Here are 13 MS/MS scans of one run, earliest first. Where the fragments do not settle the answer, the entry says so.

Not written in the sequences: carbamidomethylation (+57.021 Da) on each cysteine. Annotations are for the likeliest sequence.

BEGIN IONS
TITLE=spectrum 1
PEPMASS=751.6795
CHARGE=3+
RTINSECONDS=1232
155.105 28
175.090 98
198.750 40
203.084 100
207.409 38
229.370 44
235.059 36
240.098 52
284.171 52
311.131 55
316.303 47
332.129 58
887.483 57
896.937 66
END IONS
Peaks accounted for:
mz,ion
284.171,y2
887.483,y7
896.937,y15++
203.084,b2
332.129,b3
175.090,a2
Best match: MAEQAAENYGYHVNDKFHK via the M+1 peak 0.90

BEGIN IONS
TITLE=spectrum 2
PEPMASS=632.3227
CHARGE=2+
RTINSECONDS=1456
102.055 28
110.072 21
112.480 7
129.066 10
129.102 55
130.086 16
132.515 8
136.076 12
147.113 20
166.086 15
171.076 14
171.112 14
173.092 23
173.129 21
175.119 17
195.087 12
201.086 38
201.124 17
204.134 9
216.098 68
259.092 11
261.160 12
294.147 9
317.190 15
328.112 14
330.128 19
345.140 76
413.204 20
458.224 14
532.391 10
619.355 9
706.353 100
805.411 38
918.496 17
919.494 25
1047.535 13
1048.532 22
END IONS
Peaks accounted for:
mz,ion
175.119,y1
317.190,y3
706.353,y6
805.411,y7
918.496,y8
1047.535,y9
216.098,b2
345.140,b3
458.224,b4
328.112,b3-NH3
173.092,internal-EA-CO
201.086,internal-EA
102.055,Imm-E
136.076,Imm-Y
919.494,y8 M+1
1048.532,y9 M+1
Best match: TNEIVPYEAAR via the M+1 peak 0.99

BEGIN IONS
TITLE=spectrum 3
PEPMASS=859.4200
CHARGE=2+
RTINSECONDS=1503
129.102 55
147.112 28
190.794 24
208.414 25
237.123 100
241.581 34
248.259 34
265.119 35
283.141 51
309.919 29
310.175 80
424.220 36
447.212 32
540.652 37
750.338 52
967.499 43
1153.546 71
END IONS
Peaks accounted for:
mz,ion
147.112,y1
310.175,y2
424.220,y3
967.499,y8
1153.546,y10
265.119,b2
750.338,b7
129.102,y1-H2O
237.123,a2
Best match: TYGNKGEAIVEMNYK via the M+1 peak 0.90

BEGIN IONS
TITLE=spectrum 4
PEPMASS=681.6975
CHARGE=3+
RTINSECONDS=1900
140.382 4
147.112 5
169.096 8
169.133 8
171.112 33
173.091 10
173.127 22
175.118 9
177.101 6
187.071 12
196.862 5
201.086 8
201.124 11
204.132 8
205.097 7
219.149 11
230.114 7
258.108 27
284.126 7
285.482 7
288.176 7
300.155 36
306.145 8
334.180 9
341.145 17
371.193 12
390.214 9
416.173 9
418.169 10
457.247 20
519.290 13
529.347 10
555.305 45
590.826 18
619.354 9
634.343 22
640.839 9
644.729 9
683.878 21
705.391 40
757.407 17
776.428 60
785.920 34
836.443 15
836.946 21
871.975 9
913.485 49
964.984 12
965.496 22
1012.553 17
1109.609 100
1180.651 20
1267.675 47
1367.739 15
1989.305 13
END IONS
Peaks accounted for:
mz,ion
175.118,y1
519.290,y5
705.391,y7
776.428,y8
913.485,y9
457.247,y9++
1012.553,y10
1109.609,y11
555.305,y11++
1180.651,y12
590.826,y12++
1267.675,y13
634.343,y13++
683.878,y14++
757.407,y15++
785.920,y16++
836.443,y17++
871.975,y18++
964.984,y20++
171.112,b2
300.155,b3
371.193,b4
169.096,internal-AP
173.091,internal-AT
173.127,internal-TV-CO
177.101,internal-GF-CO
187.071,internal-GE
201.086,internal-EA
201.124,internal-TV
205.097,internal-GF
230.114,internal-ATG
258.108,internal-GEA
306.145,internal-TGF
836.946,y17++ M+1
Best match: IGEATGFVSAPVHASVSGTVR via the M+1 peak 0.99

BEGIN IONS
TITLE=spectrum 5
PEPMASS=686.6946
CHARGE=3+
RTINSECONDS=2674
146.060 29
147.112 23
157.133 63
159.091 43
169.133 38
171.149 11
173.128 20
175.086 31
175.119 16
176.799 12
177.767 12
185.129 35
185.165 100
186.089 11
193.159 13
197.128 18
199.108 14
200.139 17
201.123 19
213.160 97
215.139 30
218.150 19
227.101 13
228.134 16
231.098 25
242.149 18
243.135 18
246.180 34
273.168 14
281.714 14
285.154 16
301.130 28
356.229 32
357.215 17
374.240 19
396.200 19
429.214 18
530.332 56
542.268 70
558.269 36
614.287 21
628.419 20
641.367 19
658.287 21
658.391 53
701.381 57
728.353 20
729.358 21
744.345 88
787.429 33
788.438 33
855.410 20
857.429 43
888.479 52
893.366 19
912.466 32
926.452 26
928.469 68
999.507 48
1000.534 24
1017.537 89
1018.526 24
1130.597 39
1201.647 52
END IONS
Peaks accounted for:
mz,ion
147.112,y1
246.180,y2
374.240,y3
530.332,y5
658.391,y6
787.429,y7
888.479,y8
1130.597,y10
1201.647,y11
301.130,b2
542.268,b4
744.345,b5
857.429,b6
429.214,b6++
928.469,b7
356.229,y3-H2O
357.215,y3-NH3
641.367,y6-NH3
999.507,y9-H2O
396.200,b3-H2O
157.133,internal-IA-CO
185.129,internal-IA
186.089,internal-QG
200.139,internal-VQ-CO
215.139,internal-IE-CO
228.134,internal-VQ
231.098,internal-ET
242.149,internal-IQ
243.135,internal-IE
285.154,internal-QGV
159.091,Imm-W
788.438,y7 M+1
Best match: HYIQW(ox)IAIETEQGVQVK 0.70

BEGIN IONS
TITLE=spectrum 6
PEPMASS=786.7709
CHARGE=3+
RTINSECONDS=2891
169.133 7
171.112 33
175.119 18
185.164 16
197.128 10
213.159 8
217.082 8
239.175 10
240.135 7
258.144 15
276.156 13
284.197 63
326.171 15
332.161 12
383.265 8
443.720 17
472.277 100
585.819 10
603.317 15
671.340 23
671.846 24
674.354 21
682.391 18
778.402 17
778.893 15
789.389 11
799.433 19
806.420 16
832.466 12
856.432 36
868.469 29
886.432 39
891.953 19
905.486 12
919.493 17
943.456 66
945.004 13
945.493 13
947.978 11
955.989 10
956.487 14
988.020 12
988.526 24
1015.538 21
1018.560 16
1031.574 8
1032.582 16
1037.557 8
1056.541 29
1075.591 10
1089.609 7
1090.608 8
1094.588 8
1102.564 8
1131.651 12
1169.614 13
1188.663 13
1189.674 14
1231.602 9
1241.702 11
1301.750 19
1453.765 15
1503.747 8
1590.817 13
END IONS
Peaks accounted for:
mz,ion
276.156,y2
472.277,y4
603.317,y5
674.354,y6
789.389,y7
886.432,y8
443.720,y8++
943.456,y9
1056.541,y10
1169.614,y11
1453.765,y14
1590.817,y15
988.020,y19++
1037.557,y20++
171.112,b2
284.197,b3
383.265,b4
1075.591,b11
1188.663,b12
1301.750,b13
258.144,y2-H2O
169.133,internal-PV-CO
185.164,internal-LV-CO
197.128,internal-PV
213.159,internal-LV
326.171,internal-PVE
988.526,y19++ M+1
1189.674,b12 M+1
Best match: GILVSPTVHGNLLIGPDAMPVEK via the M+1 peak 0.99

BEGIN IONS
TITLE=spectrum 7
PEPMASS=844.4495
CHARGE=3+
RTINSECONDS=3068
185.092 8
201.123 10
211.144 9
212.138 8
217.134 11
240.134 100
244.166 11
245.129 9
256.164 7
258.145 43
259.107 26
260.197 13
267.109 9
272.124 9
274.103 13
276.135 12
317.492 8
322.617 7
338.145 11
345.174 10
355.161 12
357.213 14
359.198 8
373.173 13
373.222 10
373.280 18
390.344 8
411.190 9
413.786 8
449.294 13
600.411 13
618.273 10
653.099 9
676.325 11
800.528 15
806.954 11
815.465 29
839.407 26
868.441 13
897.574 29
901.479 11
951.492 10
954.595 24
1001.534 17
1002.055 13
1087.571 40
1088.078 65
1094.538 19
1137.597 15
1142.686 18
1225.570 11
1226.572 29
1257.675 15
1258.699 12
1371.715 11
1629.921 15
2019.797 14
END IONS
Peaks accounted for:
mz,ion
260.197,y2
373.280,y3
600.411,y5
800.528,y7
897.574,y8
449.294,y8++
954.595,y9
1142.686,y11
1629.921,y15
815.465,y15++
901.479,y17++
1001.534,y19++
1087.571,y21++
258.145,b3
357.213,b4
806.954,y15-NH3++
240.134,b3-H2O
185.092,internal-PS
201.123,internal-TV
217.134,internal-PF-CO
245.129,internal-PF
256.164,internal-VVG
272.124,internal-VGD
274.103,internal-GDT
373.173,internal-VGDT
373.222,internal-PFK
1088.078,y21++ M+1
Best match: ASVVGDTVGDPFKDTSGPSINILIK via the M+1 peak 0.99

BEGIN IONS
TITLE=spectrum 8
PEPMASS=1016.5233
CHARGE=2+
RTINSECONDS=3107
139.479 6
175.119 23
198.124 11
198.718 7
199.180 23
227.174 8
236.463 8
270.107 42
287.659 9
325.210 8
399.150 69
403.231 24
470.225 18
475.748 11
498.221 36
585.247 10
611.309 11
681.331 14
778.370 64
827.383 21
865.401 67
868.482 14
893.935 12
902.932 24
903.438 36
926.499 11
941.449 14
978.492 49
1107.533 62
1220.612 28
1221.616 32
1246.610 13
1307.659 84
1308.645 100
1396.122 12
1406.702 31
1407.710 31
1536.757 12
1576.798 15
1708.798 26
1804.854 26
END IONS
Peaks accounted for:
mz,ion
175.119,y1
403.231,y3
681.331,y5
778.370,y6
865.401,y7
978.492,y8
1107.533,y9
1220.612,y10
1307.659,y11
1406.702,y12
1804.854,y16
902.932,y16++
227.174,b2
893.935,y16-H2O++
199.180,a2
270.107,internal-PGD
399.150,internal-PGDE
498.221,internal-PGDEV
585.247,internal-PGDEVS
903.438,y16++ M+1
1221.616,y10 M+1
1407.710,y12 M+1
Best match: ILPGDEVSLELSPYDLDR via the M+1 peak 0.99

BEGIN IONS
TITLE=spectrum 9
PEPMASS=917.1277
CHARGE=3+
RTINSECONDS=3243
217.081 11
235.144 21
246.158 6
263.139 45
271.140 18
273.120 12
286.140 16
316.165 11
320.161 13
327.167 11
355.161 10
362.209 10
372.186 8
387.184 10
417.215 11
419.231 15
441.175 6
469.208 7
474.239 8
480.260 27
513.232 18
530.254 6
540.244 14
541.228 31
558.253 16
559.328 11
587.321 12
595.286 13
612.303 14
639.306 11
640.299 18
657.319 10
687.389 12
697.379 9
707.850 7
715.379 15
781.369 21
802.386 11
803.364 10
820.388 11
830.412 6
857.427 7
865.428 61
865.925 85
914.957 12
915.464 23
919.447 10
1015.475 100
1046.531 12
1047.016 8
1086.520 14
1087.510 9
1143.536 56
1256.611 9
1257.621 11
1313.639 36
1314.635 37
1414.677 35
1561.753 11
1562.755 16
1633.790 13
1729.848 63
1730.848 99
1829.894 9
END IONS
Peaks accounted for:
mz,ion
246.158,y2
480.260,y4
595.286,y5
781.369,y6
1015.475,y8
1086.520,y9
1143.536,y10
1256.611,y11
1313.639,y12
1414.677,y13
707.850,y13++
1561.753,y14
1729.848,y16
865.428,y16++
914.957,y17++
286.140,b3
387.184,b4
558.253,b6
657.319,b7
820.388,b8
919.447,b9
540.244,b6-H2O
541.228,b6-NH3
639.306,b7-H2O
640.299,b7-NH3
802.386,b8-H2O
803.364,b8-NH3
530.254,a6
217.081,internal-DT
235.144,internal-VY-CO
263.139,internal-VY
271.140,internal-NGV
273.120,internal-TNG
316.165,internal-PAF
320.161,internal-GVY
362.209,internal-VYV
372.186,internal-TNGV
417.215,internal-PAFT
419.231,internal-GVYV
474.239,internal-PAFTG
587.321,internal-PAFTGL
865.925,y16++ M+1
915.464,y17++ M+1
1257.621,y11 M+1
1314.635,y12 M+1
1562.755,y14 M+1
1730.848,y16 M+1
Best match: VADTNGVYVVPAFTGLGAPHWDAYAR via the M+2 peak 0.99

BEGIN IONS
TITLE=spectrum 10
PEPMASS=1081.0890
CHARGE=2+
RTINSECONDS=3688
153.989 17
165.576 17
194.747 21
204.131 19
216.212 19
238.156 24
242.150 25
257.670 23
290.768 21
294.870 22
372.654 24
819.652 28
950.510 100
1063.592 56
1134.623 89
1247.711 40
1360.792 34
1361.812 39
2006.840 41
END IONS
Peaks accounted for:
mz,ion
950.510,y10
1063.592,y11
1134.623,y12
1247.711,y13
1360.792,y14
242.150,b2
Best match: IQDQSEVLIAIGIGGSYLGAR via the M+1 peak 0.90

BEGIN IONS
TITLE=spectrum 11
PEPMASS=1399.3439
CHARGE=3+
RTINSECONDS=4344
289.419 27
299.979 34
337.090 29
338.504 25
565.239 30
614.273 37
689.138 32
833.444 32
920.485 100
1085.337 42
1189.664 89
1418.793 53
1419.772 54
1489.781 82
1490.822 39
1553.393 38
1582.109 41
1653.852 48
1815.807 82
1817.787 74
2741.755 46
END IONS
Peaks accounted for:
mz,ion
833.444,y7
920.485,y8
1189.664,y11
1489.781,y15
1815.807,b15
Best match: ILFEDEVHEM(ox)EENLAPDICGALYAGTAGLVSPYELGVR via the M+2 peak 0.55

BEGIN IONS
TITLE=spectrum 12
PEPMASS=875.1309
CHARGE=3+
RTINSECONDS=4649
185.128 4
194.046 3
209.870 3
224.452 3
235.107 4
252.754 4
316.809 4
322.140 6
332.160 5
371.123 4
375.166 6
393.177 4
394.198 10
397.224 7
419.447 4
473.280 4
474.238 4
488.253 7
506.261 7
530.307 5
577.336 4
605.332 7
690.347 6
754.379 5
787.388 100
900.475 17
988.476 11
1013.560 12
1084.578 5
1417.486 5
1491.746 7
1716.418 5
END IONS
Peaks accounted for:
mz,ion
530.307,y4
690.347,b6
787.388,b7
394.198,b7++
900.475,b8
1013.560,b9
Best match: RSMAMLPILPFTDQ(deam)KLSYNIQR 0.30; alternatively RSMAMLPILPFTDQKLSYNIQR via the M+1 peak 0.20; alternatively RSMAMLPILPFTDQKLSYN(deam)IQR 0.10

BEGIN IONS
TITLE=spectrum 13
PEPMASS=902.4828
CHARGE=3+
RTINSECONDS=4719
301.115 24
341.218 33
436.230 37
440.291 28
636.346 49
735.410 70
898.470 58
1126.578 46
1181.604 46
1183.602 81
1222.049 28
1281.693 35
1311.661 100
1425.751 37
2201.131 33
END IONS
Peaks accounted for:
mz,ion
436.230,y4
636.346,y6
735.410,y7
898.470,y8
1126.578,y10
1183.602,y11
1311.661,y13
341.218,b3
1181.604,b12
Best match: LLNLVGGGDDNIVLGAGDLYVTVFGGR via the M+1 peak 0.90

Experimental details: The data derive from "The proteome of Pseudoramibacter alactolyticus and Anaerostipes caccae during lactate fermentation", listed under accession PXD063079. The study covers Anaerostipes caccae and Pseudoramibacter alactolyticus. The sample: material: cells; time: mid-exponential phase. The digestion used trypsin. Data were collected with HCD fragmentation on Q Exactive.